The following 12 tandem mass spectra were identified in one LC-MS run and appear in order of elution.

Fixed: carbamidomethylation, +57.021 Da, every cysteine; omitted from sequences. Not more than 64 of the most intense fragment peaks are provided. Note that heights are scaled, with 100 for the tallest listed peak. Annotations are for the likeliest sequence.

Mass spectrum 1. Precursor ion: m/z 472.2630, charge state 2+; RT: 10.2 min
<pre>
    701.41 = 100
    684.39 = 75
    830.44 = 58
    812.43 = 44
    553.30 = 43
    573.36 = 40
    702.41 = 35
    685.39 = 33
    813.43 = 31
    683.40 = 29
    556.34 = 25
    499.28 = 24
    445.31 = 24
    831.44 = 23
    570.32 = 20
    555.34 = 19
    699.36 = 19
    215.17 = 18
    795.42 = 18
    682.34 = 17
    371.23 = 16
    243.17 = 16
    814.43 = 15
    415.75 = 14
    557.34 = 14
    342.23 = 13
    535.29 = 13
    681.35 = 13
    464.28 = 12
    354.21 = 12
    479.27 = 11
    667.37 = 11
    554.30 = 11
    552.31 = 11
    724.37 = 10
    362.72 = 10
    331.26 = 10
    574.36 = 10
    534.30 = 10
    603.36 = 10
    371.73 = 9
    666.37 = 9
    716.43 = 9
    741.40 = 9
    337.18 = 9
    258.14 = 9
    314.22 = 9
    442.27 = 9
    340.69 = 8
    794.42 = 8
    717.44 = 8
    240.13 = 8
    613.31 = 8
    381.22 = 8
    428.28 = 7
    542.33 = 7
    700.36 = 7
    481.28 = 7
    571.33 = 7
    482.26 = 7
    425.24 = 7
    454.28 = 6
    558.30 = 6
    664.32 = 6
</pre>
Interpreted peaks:
mz,ion
215.17,a2
243.17,b2
314.22,y3-NH3
331.26,y3
354.21,b3-NH3
371.23,b3
415.75,y7^2
428.28,y4-NH3
445.31,y4
481.28,b4-H2O
499.28,b4
556.34,y5-NH3
573.36,y5
574.36,y5 13C
613.31,b5
684.39,y6-NH3
685.39,y6-NH3 13C
701.41,y6
702.41,y6 13C
724.37,b6-NH3
741.40,b6
794.42,b7-H2O
795.42,b7-NH3
812.43,b7
830.44,y7
831.44,y7 13C
Shortlist:
#1 LEQQNKAL (0.99)
Mods: none | Formula: C40H70N12O14 | Mass error: -2.1 ppm | Explained intensity: 58% | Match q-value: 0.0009 | Protein's organism: Homo sapiens

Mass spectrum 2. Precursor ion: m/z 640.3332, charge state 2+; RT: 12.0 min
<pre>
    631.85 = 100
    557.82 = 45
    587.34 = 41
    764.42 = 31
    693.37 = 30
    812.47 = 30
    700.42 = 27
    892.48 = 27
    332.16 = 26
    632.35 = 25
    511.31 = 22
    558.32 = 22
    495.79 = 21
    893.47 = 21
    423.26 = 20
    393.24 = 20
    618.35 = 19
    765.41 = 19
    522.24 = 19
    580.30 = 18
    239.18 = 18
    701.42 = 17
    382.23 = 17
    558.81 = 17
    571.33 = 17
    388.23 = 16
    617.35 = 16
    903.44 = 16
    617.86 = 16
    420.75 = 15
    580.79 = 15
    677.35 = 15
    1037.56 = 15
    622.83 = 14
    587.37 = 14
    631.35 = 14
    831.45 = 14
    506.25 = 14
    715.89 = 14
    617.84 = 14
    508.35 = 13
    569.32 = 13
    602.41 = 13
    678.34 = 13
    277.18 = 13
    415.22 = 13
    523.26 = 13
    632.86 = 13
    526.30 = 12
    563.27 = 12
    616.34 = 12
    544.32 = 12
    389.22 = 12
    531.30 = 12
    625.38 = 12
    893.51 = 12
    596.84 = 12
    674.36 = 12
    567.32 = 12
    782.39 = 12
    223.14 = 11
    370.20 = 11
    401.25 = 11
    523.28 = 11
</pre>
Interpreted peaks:
mz,ion
370.20,b4-H2O
388.23,b4
506.25,y4-NH3
523.26,y4
557.82,b11^2
563.27,y5-NH3
569.32,b6-H2O
580.30,y5
587.34,b6
596.84,y11^2
631.35,precursor-H2O^2
693.37,y6
700.42,b7
764.42,y7
765.41,y7 13C
892.48,y8
Shortlist:
#1 STAQKAIGKDNF (0.99)
Mods: none | Formula: C55H90N16O19 | Mass error: -3.9 ppm | Explained intensity: 29% | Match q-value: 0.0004 | Protein's organism: Homo sapiens

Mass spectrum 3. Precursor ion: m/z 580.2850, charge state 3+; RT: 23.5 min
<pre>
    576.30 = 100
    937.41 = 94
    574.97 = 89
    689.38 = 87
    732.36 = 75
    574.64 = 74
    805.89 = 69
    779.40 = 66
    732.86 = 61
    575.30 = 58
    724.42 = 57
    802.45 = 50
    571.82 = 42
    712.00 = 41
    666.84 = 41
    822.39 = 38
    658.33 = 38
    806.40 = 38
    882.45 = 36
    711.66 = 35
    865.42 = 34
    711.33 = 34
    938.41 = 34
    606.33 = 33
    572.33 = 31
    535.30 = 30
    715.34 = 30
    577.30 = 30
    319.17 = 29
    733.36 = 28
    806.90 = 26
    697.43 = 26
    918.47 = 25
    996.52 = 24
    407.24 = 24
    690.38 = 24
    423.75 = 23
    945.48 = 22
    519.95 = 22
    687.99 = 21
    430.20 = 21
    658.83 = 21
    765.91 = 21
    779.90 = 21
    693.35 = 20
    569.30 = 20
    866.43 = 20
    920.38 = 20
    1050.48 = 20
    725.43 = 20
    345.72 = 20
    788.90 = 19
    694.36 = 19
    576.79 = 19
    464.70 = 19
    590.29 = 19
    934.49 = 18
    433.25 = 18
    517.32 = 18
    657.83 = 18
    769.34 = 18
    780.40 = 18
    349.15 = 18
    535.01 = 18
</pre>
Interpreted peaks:
mz,ion
319.17,y2
407.24,b3
430.20,y3-H2O
535.30,b4
574.64,precursor-H2O^3
576.30,y4
606.33,b5
666.84,y11^2
689.38,y5
690.38,y5 13C
693.35,b6
711.33,b12^2
732.36,y12^2
779.40,b13^2
802.45,y6
805.89,y13^2
822.39,b7
937.41,b8
938.41,b8 13C
1050.48,b9
Shortlist:
#1 KFMQASEDLLKEHY (0.99)
Mods: none | Formula: C78H119N19O24S | Mass error: -3.7 ppm | Explained intensity: 44% | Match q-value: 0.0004

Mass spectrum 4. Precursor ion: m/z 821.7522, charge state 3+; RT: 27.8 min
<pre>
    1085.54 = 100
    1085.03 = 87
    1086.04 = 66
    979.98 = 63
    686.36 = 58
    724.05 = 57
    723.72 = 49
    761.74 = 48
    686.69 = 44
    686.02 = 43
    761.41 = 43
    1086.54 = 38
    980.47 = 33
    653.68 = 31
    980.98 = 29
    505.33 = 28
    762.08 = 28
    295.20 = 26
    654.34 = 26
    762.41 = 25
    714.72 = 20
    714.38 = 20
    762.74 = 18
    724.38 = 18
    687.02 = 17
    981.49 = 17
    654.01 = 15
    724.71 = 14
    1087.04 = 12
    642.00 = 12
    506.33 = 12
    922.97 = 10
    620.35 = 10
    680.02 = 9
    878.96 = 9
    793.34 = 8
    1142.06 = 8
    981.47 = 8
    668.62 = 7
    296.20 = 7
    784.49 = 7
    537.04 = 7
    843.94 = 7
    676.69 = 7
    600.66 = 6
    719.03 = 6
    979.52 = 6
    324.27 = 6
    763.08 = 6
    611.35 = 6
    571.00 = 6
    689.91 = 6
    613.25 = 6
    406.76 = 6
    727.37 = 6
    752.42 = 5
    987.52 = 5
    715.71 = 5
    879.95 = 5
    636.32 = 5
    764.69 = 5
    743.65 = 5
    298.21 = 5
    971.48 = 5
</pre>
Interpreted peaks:
mz,ion
295.20,y2
505.33,y4
506.33,y4 13C
611.35,b11^2
620.35,y5
686.36,b19^3
724.05,b20^3
761.74,b21^3
878.96,b16^2
922.97,b17^2
979.98,b18^2
1085.54,b20^2
Shortlist:
#1 HAETIKNVRTATESFASDPILY (0.90)
Mods: none | Formula: C109H171N29O36 | Mass error: -3.8 ppm | Explained intensity: 33% | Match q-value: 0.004 | Protein's organism: Homo sapiens

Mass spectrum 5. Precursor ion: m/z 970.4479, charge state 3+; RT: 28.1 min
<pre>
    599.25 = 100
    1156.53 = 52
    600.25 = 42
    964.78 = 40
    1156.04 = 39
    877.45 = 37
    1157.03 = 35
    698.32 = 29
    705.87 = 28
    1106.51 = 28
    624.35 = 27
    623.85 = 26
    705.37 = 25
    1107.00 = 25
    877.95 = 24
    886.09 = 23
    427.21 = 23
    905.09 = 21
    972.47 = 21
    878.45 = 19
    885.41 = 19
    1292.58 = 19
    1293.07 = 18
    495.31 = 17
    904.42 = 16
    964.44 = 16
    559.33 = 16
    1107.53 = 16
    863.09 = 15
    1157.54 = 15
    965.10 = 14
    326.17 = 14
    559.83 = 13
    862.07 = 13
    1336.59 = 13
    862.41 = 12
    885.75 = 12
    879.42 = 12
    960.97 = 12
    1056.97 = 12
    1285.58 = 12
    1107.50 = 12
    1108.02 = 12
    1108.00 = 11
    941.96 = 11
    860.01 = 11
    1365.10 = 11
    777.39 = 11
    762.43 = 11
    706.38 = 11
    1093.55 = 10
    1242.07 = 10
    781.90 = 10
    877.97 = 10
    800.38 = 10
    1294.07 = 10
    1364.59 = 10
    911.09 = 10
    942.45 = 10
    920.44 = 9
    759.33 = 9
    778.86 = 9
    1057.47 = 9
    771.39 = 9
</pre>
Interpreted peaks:
mz,ion
326.17,y3
427.21,y4
559.33,b9^2
599.25,y6
600.25,y6 13C
623.85,b10^2
698.32,y7
705.37,b11^2 or b18^3
777.39,b13^2
877.45,b15^2
941.96,b16^2
964.78,precursor-H2O^3
1056.97,b18^2
1106.51,b19^2
1156.04,b20^2
1156.53,y11
1242.07,b22^2
1292.58,b23^2
1336.59,b24^2
1364.59,b25^2
Shortlist:
#1 RAIKQVYEEEYGSSLEDDVVGDTSGY (0.99)
Mods: none | Formula: C125H189N31O49 | Mass error: -1.1 ppm | Explained intensity: 46% | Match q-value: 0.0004 | Protein's organism: Homo sapiens

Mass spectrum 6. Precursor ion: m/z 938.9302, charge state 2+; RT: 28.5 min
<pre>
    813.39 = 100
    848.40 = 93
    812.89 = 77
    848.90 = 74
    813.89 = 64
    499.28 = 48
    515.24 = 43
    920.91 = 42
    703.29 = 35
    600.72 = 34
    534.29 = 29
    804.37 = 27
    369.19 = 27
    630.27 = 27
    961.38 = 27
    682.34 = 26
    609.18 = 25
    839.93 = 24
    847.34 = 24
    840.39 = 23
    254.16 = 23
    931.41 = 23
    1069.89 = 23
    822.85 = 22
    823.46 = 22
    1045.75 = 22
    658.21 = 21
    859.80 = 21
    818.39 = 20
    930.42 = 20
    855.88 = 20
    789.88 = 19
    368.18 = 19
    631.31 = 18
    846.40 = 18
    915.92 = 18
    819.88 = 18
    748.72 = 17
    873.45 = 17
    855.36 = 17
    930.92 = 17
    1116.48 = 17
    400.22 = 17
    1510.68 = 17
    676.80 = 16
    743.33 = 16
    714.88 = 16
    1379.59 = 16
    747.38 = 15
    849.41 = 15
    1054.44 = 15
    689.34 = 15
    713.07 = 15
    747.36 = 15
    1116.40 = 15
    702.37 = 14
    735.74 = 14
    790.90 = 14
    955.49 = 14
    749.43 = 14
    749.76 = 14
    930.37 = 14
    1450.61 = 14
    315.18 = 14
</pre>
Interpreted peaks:
mz,ion
368.18,y3
400.22,a5
499.28,b6
515.24,y4
630.27,y5
743.33,y6
812.89,b15^2
818.39,y14^2
848.40,b16^2
955.49,y8-NH3
1116.48,b11-H2O
Shortlist:
#1 AAVEGAYENKTIDFDAY (0.99)
Mods: none | Formula: C84H121N19O30 | Mass error: -3.6 ppm | Explained intensity: 24% | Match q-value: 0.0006 | Protein's organism: Homo sapiens

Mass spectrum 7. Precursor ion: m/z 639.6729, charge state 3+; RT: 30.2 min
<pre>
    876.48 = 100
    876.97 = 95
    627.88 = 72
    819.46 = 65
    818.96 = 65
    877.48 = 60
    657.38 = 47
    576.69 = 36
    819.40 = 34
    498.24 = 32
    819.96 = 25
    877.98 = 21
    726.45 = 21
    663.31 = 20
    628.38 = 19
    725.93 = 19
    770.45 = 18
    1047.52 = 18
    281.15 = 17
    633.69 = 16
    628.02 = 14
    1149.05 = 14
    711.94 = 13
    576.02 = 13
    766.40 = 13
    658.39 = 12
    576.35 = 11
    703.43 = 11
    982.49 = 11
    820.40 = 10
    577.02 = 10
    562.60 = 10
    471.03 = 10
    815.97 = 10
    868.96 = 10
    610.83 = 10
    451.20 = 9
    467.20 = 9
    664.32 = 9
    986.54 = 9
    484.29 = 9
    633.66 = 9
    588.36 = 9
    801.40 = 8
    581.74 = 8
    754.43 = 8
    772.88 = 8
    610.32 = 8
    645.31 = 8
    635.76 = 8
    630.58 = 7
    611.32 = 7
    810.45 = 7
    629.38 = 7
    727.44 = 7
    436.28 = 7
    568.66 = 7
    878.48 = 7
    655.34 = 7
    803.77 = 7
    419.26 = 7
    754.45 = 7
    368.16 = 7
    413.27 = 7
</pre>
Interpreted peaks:
mz,ion
281.15,y2
436.28,b8^2
467.20,y4
484.29,b9-H2O^2 or b13^3
627.88,b11^2
633.69,precursor-H2O^3
645.31,y6-H2O
657.38,b6
658.39,b6 13C
663.31,y6
664.32,y6 13C
725.93,b13^2
754.43,b14^2
770.45,b7
801.40,y7-H2O
818.96,b15^2
819.46,y7
876.48,b16^2
Shortlist:
#1 KATLENITNLRPVGEDF (0.99)
Mods: none | Formula: C84H137N23O28 | Mass error: -1.8 ppm | Explained intensity: 43% | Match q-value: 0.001 | Protein's organism: Homo sapiens

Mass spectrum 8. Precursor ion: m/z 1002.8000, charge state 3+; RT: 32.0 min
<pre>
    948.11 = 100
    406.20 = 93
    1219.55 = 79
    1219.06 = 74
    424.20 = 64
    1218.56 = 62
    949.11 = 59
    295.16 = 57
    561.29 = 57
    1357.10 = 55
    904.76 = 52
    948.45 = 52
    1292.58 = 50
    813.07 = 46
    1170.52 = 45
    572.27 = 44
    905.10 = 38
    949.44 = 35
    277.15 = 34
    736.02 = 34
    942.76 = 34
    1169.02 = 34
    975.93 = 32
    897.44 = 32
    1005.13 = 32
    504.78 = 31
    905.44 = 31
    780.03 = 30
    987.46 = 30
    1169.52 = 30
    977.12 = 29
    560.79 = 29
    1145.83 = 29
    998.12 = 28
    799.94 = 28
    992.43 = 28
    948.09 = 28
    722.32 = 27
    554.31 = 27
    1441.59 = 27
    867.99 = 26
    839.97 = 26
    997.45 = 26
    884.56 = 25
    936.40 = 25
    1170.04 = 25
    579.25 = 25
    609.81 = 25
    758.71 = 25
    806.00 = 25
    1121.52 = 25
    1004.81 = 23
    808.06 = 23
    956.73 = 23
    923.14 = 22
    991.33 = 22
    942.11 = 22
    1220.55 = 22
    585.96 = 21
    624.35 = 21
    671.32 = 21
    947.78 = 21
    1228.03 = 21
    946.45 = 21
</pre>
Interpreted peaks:
mz,ion
295.16,y2
424.20,y3
554.31,b4
560.79,b9^2
780.03,b20^3
808.06,b14-H2O^2
813.07,b21^3
897.44,y7
905.10,b23^3
948.11,b24^3
987.46,b8-H2O
992.43,y17-H2O^2
1169.02,b20^2
1219.06,b21^2
1292.58,b22^2
1357.10,b23^2
Shortlist:
#1 RLM(+15.99)HPQPEDPAKESYQDANLVFEEF (0.90)
Mods: oxidation on M3 | Formula: C133H196N34O44S | Mass error: -2.8 ppm | Explained intensity: 31% | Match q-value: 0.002 | Protein's organism: Homo sapiens

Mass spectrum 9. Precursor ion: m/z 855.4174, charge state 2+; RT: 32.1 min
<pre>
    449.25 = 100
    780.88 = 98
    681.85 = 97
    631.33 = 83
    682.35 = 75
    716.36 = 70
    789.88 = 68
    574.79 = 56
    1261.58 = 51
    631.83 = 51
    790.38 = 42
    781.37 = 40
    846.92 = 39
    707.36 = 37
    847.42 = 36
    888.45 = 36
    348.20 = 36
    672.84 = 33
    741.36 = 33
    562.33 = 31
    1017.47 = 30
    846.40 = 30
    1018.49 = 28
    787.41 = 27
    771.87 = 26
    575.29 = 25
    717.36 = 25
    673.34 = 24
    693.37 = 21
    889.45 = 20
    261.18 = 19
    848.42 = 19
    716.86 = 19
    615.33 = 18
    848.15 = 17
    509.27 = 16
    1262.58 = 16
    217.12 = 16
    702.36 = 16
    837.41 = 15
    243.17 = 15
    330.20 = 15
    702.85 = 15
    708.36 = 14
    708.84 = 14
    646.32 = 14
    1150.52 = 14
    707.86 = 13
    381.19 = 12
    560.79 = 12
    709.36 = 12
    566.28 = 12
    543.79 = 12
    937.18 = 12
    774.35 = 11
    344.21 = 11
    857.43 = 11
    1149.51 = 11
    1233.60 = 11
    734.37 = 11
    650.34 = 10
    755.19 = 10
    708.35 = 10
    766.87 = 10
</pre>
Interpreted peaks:
mz,ion
243.17,y2-H2O
261.18,y2
330.20,y3-H2O
348.20,y3
449.25,y4
509.27,b9^2
562.33,y5
574.79,b10^2
615.33,b5
631.33,b11^2
681.85,b12^2
693.37,y6
716.36,b6
787.41,b7
789.88,b14^2
846.40,precursor-H2O^2
888.45,b8
889.45,b8 13C
1017.47,b9
1233.60,a11
1261.58,b11
1262.58,b11 13C
Shortlist:
#1 VRTEETATEMLTSEL (0.99)
Mods: none | Formula: C70H120N18O29S | Mass error: +0.8 ppm | Explained intensity: 47% | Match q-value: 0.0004 | Protein's organism: Homo sapiens

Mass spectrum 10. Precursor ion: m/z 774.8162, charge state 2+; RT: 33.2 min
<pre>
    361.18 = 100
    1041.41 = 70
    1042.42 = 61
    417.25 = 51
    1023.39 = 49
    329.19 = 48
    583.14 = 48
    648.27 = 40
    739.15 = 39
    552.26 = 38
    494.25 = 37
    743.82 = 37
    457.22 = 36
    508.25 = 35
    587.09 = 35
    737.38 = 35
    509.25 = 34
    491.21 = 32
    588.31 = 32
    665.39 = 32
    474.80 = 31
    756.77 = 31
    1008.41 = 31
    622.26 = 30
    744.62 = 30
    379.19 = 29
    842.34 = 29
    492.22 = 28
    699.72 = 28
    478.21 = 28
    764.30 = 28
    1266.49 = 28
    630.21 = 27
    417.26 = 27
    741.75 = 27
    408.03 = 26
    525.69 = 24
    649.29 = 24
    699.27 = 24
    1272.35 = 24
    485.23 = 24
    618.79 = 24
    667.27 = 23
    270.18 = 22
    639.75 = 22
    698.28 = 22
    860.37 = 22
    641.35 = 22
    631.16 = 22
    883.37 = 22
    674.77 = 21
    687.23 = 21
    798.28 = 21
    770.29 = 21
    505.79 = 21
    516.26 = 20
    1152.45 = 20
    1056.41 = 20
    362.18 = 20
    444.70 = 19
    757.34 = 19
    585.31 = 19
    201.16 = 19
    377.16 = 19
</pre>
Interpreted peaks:
mz,ion
201.16,b2
361.18,b3
362.18,b3 13C
379.19,y3-H2O
494.25,y4
508.25,b4
883.37,b7
1041.41,y9
1152.45,b10
1266.49,b11
Shortlist:
#1 SICFPDYDGPNTY (0.99)
Mods: only the fixed ones | Formula: C69H93N15O24S | Mass error: -3.9 ppm | Explained intensity: 19% | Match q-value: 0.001 | Protein's organism: Homo sapiens

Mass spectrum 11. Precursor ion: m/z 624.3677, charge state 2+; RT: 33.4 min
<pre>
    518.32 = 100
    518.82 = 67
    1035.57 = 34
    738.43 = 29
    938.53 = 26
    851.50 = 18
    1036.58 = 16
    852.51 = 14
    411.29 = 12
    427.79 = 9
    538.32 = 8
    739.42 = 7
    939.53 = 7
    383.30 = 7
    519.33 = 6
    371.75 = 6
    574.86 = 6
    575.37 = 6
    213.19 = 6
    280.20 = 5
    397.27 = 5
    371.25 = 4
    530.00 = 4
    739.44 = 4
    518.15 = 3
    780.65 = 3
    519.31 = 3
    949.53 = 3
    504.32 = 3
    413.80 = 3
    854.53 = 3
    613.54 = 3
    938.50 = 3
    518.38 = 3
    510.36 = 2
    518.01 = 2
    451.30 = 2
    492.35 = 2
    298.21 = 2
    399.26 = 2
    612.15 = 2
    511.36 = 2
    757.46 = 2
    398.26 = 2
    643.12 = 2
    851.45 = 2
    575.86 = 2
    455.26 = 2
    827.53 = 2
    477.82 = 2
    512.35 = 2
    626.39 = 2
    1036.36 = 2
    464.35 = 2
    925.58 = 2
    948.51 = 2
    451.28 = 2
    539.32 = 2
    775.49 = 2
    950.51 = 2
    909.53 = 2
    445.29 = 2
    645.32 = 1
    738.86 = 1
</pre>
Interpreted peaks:
mz,ion
213.19,b2
397.27,b4
451.30,y3
492.35,b5-H2O
510.36,b5
518.32,y9^2
538.32,y4
539.32,y4 13C
574.86,y10^2
738.43,y6
851.50,y7
938.53,y8
939.53,y8 13C
1035.57,y9
Shortlist:
#1 VLPSLISSRIY (0.99)
Mods: none | Formula: C58H98N14O16 | Mass error: -6.1 ppm | Explained intensity: 50% | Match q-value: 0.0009 | Protein's organism: Homo sapiens

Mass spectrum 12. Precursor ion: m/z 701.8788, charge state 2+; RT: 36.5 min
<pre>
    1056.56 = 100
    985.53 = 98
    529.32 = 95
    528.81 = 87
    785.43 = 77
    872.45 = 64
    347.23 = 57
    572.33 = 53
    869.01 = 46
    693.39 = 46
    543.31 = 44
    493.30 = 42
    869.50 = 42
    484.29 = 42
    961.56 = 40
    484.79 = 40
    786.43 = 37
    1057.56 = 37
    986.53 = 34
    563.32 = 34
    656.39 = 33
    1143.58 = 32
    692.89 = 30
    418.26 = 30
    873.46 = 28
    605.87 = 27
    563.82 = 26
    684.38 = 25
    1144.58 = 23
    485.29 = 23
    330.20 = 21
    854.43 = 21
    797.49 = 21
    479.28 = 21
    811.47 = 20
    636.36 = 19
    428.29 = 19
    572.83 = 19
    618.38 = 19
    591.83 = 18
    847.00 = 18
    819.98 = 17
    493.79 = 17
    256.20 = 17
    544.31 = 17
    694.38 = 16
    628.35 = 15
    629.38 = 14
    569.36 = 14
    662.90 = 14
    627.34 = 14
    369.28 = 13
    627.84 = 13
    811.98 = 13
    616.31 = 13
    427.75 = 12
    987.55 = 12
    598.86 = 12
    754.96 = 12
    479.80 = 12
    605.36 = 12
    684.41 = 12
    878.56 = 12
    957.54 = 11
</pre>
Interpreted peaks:
mz,ion
330.20,y3-NH3
347.23,y3
418.26,y4
428.29,b4
493.30,b9^2
528.81,b10^2
543.31,b5
544.31,b5 13C
572.33,b11^2
618.38,y6
636.36,b12^2
656.39,b6
692.89,precursor-H2O^2
785.43,b7
786.43,b7 13C
854.43,b8-H2O
872.45,b8
873.46,b8 13C
957.54,y9-H2O or a9
985.53,b9
986.53,b9 13C
1056.56,b10
1057.56,b10 13C
1143.58,b11
1144.58,b11 13C
Shortlist:
#1 RTAVDLESLASQL (0.99)
Mods: none | Formula: C59H103N17O22 | Mass error: -2.4 ppm | Explained intensity: 54% | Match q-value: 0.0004 | Protein's organism: Homo sapiens

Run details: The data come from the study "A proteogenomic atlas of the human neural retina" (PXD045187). Species sampled: Homo sapiens. Sample details: material: neural retina; clinical group: healthy (no visual impairment). Protease used: chymotrypsin. For these measurements the instrument was timsTOF Pro 2. Fragment tolerance: 0.5 m/z.